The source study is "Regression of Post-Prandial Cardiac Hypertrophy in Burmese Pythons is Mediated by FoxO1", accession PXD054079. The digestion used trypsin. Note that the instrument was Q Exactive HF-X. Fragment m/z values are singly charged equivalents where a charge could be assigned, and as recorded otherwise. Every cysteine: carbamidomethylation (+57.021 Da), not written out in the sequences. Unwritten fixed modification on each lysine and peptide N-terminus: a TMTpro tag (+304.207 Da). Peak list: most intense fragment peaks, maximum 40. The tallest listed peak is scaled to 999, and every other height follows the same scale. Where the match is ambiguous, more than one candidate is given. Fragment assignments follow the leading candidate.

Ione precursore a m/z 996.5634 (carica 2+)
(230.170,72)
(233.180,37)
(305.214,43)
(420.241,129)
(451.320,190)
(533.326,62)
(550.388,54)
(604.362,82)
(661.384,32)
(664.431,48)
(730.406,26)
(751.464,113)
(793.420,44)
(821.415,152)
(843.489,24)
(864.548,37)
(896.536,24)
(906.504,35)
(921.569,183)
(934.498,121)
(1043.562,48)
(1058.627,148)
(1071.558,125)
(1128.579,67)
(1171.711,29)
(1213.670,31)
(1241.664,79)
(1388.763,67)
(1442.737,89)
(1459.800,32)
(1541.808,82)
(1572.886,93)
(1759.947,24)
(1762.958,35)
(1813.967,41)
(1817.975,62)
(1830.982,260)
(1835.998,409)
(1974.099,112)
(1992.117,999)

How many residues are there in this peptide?
Length: 13 residues.

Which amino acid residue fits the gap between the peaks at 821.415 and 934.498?
Observed 113.083, residue mass 113.084, matched to leucine or isoleucine (L/I).

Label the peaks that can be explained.
1992.117 -> precursor+, 451.320 -> y1+, 921.569 -> y6+, 821.415 -> b5+, 1058.627 -> y7+, 420.241 -> b1+, 1071.558 -> b7+, 934.498 -> b6+, 751.464 -> y4+, 1572.886 -> y12+, 1442.737 -> b11+, 1541.808 -> b12+, 604.362 -> b3+, 1241.664 -> b9+, 1388.763 -> y10+, 1128.579 -> b8+, 533.326 -> b2+, 550.388 -> y2+, 664.431 -> y3+, 1043.562 -> a7+, 793.420 -> a5+, 305.214 -> whole tag, 864.548 -> y5+, 906.504 -> a6+, 661.384 -> b4+, 1459.800 -> y11+, 1213.670 -> a9+, 1171.711 -> y8+, 730.406 -> y11++

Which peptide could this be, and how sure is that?
DLAGCIHGLSNVK [99%]